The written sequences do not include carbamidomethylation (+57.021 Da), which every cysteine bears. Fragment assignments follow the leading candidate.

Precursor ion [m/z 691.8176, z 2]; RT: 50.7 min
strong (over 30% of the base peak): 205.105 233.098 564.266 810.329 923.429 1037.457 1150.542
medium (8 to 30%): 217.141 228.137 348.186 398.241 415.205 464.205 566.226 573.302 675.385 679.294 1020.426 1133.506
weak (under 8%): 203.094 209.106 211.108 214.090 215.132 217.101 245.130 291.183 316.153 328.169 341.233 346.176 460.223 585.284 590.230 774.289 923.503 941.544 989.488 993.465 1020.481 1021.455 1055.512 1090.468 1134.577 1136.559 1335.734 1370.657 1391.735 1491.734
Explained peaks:
- y4, 348.19
- y6, 564.27
- y7, 679.29
- y8, 810.33
- y9, 923.43
- y10, 1037.46
- y11, 1150.54
- b2, 233.10
- b3, 346.18
- b4, 460.22
- b5, 573.30
- y10-NH3, 1020.43
- y11-NH3, 1133.51
- b3-H2O, 328.17
Candidate: TMINLMDTDGSGK (99%)
PTMs: none; Theoretical neutral mass: 1381.6218 Da; Mass error: -0.8 ppm; Intensity explained: 61%; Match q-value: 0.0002

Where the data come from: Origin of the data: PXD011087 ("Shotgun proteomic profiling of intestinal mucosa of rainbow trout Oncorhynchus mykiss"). The sample was obtained from Oncorhynchus mykiss. The protease here was trypsin. What were the spectra measured on? TripleTOF 5600.